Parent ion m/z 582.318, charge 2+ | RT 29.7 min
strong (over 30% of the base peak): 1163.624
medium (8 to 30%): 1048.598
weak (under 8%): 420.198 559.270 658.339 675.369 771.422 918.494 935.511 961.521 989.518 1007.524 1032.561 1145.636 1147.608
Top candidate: DIFLVRGGMR, 99%
Calculated monoisotopic mass: 1162.6281 Da
Cleavages seen: 5 of 9
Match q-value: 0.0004
From protein: Transitional endoplasmic reticulum ATPase (VCP, P55072)
Protein's organism: Homo sapiens
Observed mass: 1162.621 Da
Annotation: y4 at 420.198, y6 +VR at 675.369, y8 +FL at 935.511, y9 +I at 1048.598, b9 at 989.518, y5-NH3 at 559.270, y6-NH3 at 658.339, y7-NH3 at 771.422, y8-NH3 at 918.494, a9 at 961.521, precursor at 1163.624

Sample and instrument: The material is from Homo sapiens. Conditions of this sample: material: pleural effusion cells; clinical group: epithelioid malignant pleural mesothelioma; extract: HLA class I peptides (W6/32 immunoprecipitation). Keep in mind that nobody digested this sample with a protease before measuring it. Note that the instrument was Bruker Daltonics timsTOF series.